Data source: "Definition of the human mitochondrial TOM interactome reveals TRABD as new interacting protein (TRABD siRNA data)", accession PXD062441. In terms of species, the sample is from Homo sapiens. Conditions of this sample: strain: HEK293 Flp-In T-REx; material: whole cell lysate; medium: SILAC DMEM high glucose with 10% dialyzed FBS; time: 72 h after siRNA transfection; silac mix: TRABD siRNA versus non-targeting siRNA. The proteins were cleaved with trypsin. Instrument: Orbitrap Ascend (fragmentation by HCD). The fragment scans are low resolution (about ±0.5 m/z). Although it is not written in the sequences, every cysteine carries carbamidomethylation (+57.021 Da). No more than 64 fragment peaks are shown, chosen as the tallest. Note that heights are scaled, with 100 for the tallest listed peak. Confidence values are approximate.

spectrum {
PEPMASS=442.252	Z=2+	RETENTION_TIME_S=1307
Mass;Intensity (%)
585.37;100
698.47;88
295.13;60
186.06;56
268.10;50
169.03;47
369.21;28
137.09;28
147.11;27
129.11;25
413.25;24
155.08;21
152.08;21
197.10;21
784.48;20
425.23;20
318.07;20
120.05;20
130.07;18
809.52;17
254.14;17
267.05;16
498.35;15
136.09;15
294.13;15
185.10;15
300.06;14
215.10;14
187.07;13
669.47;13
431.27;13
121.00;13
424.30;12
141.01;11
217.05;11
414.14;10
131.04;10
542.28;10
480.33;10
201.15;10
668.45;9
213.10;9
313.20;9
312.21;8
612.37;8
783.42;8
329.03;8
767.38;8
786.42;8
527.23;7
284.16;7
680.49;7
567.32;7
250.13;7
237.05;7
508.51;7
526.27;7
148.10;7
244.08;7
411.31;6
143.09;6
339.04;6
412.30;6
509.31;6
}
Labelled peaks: 155.08 y1+ +K(+8); 268.10 y2+ +L; 369.21 y3+ +T; 498.35 y4+ +E; 585.37 y5+ +S; 698.47 y6+ +I; 186.06 b2+ +GQ; 137.09 y1-H2O+; 567.32 y5-H2O+; 680.49 y6-H2O+; 169.03 b2-NH3+
Sequences that fit:
#1 GQISETLK(+8) - firm, 99%
Mods: a heavy SILAC label on K8; Chemical formula: C31[13C]6H66N8[15N]2O14; Theoretical neutral mass: 882.4902 Da; Matched intensity: 39%; Bonds covered: 6 of 7; From protein: Hexokinase-1 (HK1, P19367); Location: 770-777; Neutral mass: 882.489 Da; Order taken from the database: G1-Q2